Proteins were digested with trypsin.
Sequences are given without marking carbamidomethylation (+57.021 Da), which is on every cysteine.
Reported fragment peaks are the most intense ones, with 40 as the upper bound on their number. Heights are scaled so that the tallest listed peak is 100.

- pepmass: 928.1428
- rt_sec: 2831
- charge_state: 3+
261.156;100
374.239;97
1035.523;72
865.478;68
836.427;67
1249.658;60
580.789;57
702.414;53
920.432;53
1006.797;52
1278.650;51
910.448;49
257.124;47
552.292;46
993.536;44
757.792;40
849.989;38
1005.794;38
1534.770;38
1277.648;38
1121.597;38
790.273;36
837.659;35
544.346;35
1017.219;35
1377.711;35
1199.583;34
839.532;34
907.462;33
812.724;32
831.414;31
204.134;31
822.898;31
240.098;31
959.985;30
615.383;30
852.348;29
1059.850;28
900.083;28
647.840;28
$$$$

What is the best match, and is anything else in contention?
1. LSELHQQAQLEQQQQQYSAGILGGK (confidence 0.99)

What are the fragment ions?
204.134 -> y(2), 257.124 -> int QQ, 261.156 -> y(3), 374.239 -> y(4), 544.346 -> y(6), 552.292 -> y(11)-H2O 2+, 615.383 -> y(7), 702.414 -> y(8), 822.898 -> b(14)-NH3 2+, 831.414 -> b(14) 2+, 836.427 -> b(7), 865.478 -> y(9), 907.462 -> b(8), 993.536 -> y(10), 1035.523 -> b(9), 1121.597 -> y(11), 1249.658 -> y(12), 1277.648 -> b(11), 1278.650 -> b(11) 13C, 1377.711 -> y(13)

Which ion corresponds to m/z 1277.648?
That peak, m/z 1277.648, is b(11): the first 11 residues (LSELHQQAQLE), charge 1+.

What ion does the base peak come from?
The ion y(3) gives the peak at m/z 261.156; it corresponds to the last 3 residues (GGK), charge 1+.

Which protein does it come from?
MIF4G domain-containing protein (TGME49_269180, S8GIM9), residues 2335 to 2359.

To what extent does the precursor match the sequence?
Error in ppm: +0.7 (calculated m/z 928.1421).